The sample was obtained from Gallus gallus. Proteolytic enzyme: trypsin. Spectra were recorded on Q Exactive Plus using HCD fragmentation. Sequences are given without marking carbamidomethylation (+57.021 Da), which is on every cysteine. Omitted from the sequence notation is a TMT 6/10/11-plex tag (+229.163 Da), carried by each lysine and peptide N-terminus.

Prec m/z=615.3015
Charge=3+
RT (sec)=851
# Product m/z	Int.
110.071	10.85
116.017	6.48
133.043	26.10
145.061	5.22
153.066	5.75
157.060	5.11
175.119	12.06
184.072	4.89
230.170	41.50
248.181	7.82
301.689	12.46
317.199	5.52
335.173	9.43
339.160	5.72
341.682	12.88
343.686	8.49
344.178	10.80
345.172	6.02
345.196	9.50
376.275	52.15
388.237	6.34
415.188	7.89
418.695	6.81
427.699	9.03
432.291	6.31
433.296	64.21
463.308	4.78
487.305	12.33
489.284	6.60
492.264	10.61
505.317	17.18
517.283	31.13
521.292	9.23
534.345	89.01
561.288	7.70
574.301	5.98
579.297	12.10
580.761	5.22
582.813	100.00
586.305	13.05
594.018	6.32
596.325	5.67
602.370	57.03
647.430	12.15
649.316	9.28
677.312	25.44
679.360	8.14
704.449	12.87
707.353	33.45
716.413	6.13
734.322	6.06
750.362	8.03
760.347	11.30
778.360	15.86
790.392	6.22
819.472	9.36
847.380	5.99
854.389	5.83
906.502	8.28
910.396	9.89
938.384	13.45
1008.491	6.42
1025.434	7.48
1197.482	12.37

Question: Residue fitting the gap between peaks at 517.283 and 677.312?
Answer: Measured gap 160.029 versus residue mass 160.031: a match to cysteine (C) with carbamidomethylation.

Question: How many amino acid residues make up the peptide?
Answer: Length: 13 residues.

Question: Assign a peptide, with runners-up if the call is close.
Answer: TGECTCSN[Deamidated]GLTGK
Assignment confidence: very strong, 99%

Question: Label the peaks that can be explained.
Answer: 133.043 = imm(C(cam)) | 230.170 = whole tag | 376.275 = y1 | 388.237 = b2 | 433.296 = y2 | 489.284 = a3 | 517.283 = b3 | 534.345 = y3 | 647.430 = y4 | 649.316 = a4 | 677.312 = b4 | 704.449 = y5 | 750.362 = a5 | 760.347 = b5-H2O | 778.360 = b5 | 819.472 = y6 | 906.502 = y7 | 910.396 = a6 | 938.384 = b6 | 1025.434 = b7 | 1197.482 = b9

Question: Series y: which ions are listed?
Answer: y1, y2, y3, y4, y5, y6 and y7.

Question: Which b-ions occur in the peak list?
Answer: b2, b3, b4, b5, b6, b7 and b9.

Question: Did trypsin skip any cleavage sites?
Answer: None present.